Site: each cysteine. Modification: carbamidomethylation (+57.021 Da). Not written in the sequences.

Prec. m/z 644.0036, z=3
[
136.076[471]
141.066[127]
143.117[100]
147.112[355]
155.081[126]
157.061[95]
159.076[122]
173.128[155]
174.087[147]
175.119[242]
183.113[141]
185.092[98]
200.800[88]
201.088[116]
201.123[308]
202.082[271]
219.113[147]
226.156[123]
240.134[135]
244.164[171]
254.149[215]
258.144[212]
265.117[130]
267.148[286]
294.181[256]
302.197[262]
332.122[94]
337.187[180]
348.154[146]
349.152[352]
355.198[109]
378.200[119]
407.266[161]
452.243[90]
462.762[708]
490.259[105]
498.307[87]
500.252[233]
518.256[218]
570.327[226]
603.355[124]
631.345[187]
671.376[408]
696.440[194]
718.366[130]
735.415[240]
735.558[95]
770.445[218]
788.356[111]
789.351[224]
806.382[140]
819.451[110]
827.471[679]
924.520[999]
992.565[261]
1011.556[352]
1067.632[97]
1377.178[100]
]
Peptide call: NSFAEVTGLSPGVTYLFK (confidence 99%)
Mods: none
Molecular formula: C90H136N20O27
Theoretical neutral mass: 1928.9884 Da
Precursor error: +0.3 ppm
Explained intensity: 70%
Backbone bonds with an ion: 11 of 17
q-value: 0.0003
Measured neutral mass: 1928.989 Da
Order taken from the database: N1-S2, A4-L9
Assignments: 136.076 [Y immonium], 141.066 [TG-18 internal], 147.112 [y1], 155.081 [PG internal], 159.076 [TG internal], 173.128 [VT-28 internal], 174.087 [a2], 183.113 [VT-18 internal], 185.092 [SP internal], 201.088 [AE internal], 201.123 [VT internal], 202.082 [b2], 219.113 [FA internal], 240.134 [VTG-18 internal], 254.149 [PGV internal], 258.144 [VTG internal], 265.117 [TY internal], 294.181 [y2], 332.122 [b3-17], 348.154 [FAE internal], 349.152 [b3], 355.198 [GLSP internal], 378.200 [TYL internal], 407.266 [y3], 462.762 [y8^2], 570.327 [y4], 631.345 [PGVTYL internal], 671.376 [y5], 770.445 [y6], 788.356 [b8-18], 789.351 [b8-17], 827.471 [y7], 924.520 [y8], 1011.556 [y9]

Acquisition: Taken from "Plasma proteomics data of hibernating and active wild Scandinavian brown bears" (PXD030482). The sample is from Ursus arctos arctos. Recorded for this sample: material: blood plasma (EDTA); extract: 50K MWCO filter permeate. The digest was prepared with trypsin. The mass spectrometer used was Q Exactive HF, with HCD as the fragmentation method.